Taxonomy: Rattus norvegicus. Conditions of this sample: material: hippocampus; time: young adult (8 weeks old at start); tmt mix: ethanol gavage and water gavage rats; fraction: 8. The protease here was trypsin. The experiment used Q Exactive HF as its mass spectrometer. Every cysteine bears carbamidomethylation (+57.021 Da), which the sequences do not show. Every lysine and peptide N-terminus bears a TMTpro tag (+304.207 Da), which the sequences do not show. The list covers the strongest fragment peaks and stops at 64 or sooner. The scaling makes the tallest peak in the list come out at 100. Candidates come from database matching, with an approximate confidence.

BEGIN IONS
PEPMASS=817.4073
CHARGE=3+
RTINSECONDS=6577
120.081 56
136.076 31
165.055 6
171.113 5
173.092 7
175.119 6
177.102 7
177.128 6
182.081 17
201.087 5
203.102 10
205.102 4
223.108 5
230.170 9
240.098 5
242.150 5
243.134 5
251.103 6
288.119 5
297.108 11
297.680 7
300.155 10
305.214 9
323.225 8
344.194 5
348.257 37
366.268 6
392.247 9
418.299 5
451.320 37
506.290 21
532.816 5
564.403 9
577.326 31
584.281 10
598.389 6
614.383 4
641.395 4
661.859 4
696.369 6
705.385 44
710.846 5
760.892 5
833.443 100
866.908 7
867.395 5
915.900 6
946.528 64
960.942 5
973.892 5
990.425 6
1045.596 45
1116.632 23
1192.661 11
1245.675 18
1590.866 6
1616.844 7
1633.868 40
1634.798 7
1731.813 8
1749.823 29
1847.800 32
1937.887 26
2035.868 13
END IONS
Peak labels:
182.081	y1 +Y
297.108	y2 +D
392.247	b1 +S
506.290	b2 +N
577.326	b3 +A
705.385	b4 +Q
833.443	b5 +Q
946.528	b6 +I
1045.596	b7 +V
1116.632	b8 +A
1245.675	b9 +E
171.113	int VA
173.092	int TA
201.087	int AE
223.108	int SY-CO
242.150	int QI
243.134	int LE
251.103	int SY
288.119	int TAD
300.155	int VAE
136.076	imm Y
305.214	intact tag
Assignment: SNAQQIVAEMLSYLETADY 0.99
Modifications: only the fixed ones | Molecular formula: C101[13C]7H169N23[15N]2O37S | Calculated mass: 2449.2007 Da | Precursor mass error: -0.3 ppm | Cleavages seen: 11 of 18 | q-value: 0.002 | Protein: AP-2 complex subunit alpha-2 (Ap2a2, P18484) | Termini: one end was not made by the enzyme